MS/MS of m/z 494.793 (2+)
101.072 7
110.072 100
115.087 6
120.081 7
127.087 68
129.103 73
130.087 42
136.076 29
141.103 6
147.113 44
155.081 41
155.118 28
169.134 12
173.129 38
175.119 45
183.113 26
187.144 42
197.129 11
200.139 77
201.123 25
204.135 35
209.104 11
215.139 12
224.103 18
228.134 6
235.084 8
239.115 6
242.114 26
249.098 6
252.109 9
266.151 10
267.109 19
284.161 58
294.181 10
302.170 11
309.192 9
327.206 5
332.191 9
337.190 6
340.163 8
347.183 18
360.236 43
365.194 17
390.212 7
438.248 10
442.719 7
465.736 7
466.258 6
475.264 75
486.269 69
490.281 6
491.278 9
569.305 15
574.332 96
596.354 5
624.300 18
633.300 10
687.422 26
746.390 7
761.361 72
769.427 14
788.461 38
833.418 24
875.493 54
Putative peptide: ISTIVN(deam)GKR (prob. 0.99)
PTMs: deamidation on N6
Monoisotopic mass: 987.5713 Da
Neutral mass: 987.571 Da
Stretches of unproven order: G7-K8
Fragment matches:
173.13 a_2
175.12 y_1
183.11 b_2-H2O
201.12 b_2
284.16 b_3-H2O
302.17 b_3
360.24 y_3
438.25 y_8^2
475.26 y_4
574.33 y_5
687.42 y_6
788.46 y_7
875.49 y_8

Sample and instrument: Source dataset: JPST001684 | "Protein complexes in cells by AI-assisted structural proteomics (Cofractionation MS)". Sample: Bacillus subtilis subsp. subtilis str. 168. Recorded for this sample: strain: 168. The peptides result from digestion with trypsin. For these measurements the instrument was Q Exactive.